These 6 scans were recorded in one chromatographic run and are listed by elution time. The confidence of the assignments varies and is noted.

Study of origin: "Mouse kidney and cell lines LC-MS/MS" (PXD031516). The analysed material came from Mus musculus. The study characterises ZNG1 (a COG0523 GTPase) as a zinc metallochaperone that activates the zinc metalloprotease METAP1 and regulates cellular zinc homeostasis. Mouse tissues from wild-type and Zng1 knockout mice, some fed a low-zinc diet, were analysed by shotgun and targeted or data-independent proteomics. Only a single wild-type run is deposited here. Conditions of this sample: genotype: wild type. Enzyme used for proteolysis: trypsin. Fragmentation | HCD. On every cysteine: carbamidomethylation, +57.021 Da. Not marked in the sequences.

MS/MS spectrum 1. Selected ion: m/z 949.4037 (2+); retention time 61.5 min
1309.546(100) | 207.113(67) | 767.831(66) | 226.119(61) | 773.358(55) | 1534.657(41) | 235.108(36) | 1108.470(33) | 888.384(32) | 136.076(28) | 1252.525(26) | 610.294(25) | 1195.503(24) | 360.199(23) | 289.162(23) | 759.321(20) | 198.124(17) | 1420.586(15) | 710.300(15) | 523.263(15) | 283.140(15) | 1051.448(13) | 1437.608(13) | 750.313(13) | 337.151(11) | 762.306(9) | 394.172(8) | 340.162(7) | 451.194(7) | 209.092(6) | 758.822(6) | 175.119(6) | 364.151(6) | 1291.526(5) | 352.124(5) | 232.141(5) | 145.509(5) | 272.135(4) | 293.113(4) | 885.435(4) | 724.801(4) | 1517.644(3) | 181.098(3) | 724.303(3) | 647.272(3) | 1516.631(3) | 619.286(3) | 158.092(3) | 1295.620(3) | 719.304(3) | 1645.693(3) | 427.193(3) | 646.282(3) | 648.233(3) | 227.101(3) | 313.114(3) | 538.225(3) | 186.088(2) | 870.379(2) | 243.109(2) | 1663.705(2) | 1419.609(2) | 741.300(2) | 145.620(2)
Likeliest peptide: unknown

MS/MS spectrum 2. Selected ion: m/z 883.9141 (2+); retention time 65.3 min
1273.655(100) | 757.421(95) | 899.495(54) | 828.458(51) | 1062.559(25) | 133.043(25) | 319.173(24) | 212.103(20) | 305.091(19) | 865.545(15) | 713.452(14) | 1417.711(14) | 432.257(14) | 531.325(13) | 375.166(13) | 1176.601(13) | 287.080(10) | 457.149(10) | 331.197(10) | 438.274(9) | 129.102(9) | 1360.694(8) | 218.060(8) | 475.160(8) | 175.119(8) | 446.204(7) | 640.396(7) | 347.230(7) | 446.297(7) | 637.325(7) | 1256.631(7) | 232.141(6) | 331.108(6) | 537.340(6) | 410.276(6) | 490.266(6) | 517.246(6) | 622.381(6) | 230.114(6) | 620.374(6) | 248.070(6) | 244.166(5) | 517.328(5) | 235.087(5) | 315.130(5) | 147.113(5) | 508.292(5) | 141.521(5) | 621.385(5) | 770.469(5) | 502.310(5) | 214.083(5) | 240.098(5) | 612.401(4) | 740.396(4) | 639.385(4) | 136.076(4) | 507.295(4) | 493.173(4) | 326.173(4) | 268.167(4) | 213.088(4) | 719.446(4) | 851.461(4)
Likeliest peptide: no reliable match

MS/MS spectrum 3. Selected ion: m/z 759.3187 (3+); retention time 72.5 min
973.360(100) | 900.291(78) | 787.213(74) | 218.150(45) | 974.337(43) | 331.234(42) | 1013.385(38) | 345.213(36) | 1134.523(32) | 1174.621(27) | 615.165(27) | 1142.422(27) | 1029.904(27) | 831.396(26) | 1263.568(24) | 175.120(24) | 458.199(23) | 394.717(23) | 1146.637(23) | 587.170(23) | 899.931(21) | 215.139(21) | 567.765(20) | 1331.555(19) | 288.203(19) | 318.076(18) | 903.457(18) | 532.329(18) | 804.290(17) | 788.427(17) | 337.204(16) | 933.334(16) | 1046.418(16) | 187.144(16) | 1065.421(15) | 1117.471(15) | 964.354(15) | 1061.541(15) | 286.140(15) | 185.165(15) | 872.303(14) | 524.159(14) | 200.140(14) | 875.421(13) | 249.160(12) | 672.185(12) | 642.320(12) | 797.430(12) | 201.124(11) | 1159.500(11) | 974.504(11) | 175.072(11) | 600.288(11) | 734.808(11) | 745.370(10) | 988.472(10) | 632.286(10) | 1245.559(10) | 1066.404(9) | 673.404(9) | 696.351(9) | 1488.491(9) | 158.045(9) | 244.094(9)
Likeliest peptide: none found

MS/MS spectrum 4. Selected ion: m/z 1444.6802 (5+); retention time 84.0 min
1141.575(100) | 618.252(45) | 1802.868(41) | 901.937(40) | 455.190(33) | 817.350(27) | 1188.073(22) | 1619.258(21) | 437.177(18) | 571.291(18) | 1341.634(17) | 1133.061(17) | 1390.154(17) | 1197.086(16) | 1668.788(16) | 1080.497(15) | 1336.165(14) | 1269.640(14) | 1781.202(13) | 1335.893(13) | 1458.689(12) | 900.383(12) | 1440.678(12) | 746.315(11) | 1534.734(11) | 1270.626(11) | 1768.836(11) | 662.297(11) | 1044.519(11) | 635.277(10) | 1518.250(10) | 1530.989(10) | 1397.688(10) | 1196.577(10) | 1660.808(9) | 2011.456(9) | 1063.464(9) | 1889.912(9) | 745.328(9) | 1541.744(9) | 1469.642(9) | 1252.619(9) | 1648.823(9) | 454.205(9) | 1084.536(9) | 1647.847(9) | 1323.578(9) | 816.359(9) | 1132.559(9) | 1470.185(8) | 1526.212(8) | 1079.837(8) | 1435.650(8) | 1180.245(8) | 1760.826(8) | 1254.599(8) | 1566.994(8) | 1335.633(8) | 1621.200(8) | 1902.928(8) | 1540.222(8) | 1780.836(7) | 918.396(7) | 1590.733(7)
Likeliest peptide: unassigned

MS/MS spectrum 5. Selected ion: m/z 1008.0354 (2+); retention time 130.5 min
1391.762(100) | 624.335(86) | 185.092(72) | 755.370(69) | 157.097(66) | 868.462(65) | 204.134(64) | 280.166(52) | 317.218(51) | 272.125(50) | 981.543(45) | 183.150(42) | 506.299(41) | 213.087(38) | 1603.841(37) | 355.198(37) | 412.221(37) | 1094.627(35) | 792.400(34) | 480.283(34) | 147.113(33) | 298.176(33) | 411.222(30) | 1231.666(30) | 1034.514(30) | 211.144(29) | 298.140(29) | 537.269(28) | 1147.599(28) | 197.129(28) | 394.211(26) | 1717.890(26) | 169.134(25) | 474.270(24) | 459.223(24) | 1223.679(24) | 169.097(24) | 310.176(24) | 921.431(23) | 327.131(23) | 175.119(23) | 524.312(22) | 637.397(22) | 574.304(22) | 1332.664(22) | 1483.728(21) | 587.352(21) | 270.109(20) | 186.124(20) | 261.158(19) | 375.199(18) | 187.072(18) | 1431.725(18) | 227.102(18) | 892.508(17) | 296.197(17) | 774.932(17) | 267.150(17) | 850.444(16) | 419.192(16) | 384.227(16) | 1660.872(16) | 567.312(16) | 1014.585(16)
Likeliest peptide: no confident match

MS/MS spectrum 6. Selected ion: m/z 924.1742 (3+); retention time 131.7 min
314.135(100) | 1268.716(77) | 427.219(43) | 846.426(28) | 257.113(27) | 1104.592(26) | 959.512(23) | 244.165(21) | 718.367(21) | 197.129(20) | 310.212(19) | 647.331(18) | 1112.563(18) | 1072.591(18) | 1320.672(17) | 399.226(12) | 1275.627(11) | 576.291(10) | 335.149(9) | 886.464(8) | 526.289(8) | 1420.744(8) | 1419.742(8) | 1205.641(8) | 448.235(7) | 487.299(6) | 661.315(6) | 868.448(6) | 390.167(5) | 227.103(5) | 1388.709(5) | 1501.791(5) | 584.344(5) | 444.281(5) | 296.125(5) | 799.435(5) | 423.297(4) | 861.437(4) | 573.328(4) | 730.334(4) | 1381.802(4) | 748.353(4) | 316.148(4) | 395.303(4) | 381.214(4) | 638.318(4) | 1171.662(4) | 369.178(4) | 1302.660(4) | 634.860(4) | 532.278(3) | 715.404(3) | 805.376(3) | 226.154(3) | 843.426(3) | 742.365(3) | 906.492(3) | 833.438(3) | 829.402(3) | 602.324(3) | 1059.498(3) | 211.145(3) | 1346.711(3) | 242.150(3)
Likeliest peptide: none found